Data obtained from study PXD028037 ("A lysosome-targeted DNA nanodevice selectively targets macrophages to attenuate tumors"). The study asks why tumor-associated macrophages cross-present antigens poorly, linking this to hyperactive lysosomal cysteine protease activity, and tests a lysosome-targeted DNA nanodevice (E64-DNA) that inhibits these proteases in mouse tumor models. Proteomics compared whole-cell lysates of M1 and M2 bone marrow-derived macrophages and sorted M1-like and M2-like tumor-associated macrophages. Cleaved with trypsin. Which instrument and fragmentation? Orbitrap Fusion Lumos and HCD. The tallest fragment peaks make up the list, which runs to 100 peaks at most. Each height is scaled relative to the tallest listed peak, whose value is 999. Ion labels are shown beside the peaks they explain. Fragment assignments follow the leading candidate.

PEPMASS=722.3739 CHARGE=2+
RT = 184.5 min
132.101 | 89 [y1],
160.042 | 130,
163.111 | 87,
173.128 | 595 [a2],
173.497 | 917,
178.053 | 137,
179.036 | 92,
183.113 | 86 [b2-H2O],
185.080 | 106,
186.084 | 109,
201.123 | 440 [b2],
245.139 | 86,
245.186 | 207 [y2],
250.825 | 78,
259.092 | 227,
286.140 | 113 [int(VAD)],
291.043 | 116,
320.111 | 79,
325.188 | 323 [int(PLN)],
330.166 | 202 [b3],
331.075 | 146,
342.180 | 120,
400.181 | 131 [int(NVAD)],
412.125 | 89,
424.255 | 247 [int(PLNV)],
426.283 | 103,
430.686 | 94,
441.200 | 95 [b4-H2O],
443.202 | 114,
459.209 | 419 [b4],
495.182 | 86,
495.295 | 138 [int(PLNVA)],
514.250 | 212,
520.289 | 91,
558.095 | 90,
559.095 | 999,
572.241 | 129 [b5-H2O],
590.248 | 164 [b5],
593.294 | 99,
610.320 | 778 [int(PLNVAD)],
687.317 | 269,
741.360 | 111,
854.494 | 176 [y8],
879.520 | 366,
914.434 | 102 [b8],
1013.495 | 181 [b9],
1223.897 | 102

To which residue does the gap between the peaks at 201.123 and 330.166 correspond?
Measured gap 129.043 versus residue mass 129.043: a match to glutamate (E).

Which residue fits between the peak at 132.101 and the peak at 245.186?
gap=113.085; residue=leucine or isoleucine (L/I); residue mass=113.084

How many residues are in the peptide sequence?
It contains 13 residues.

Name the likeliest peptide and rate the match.
SIEEMPLNVADLI (0.99)

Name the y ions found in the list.
y1, y2 and y8.

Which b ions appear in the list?
b2, b3, b4, b5, b8 and b9.

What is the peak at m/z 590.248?
At m/z 590.248: b5, corresponding to the first 5 residues (SIEEM), charge 1+.